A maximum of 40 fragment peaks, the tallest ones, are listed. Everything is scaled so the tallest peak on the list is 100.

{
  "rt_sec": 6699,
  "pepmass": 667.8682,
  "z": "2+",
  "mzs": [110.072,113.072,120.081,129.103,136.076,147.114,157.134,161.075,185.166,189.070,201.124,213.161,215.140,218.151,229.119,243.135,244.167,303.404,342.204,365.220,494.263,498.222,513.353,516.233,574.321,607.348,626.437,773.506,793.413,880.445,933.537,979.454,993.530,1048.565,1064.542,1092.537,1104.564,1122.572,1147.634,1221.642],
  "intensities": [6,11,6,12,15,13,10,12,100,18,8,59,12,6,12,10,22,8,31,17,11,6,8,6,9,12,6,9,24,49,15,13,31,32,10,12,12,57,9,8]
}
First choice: IVELSGELEFAK (secure, 99%)
PTMs: none
Elemental formula: C61H99N13O20
Theoretical neutral mass: 1333.7129 Da
Precursor error: +6.7 ppm
Matched intensity: 67%
Bonds covered: 10 of 11
Observed mass: 1333.722 Da
Peak labels:
185.166	a2
213.161	b2
1122.572	y10
880.445	y8
342.204	b3
993.530	y9
793.413	y7
365.220	y3
147.114	y1
129.103	y1-H2O
607.348	y5
229.119	VE internal
1104.564	y10-H2O
215.140	EL-CO internal
494.263	y4
243.135	EL internal
201.124	y2-NH3
1221.642	y11
120.081	Imm-F
218.151	y2
Probable co-eluting peptide: GMVDC[+57.0215]FIRIPK/2 at m/z 668.35, with b2 189.070, y2 244.167, y4 513.353, y5 626.437, y6 773.506, y7 933.537, b8 979.454, y8 1048.565, b9 1092.537, y9 1147.634

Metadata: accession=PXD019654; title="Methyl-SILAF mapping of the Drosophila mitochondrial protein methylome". In terms of species, the sample is from Drosophila melanogaster. The digesting enzyme was trypsin. Fragmentation type: HCD.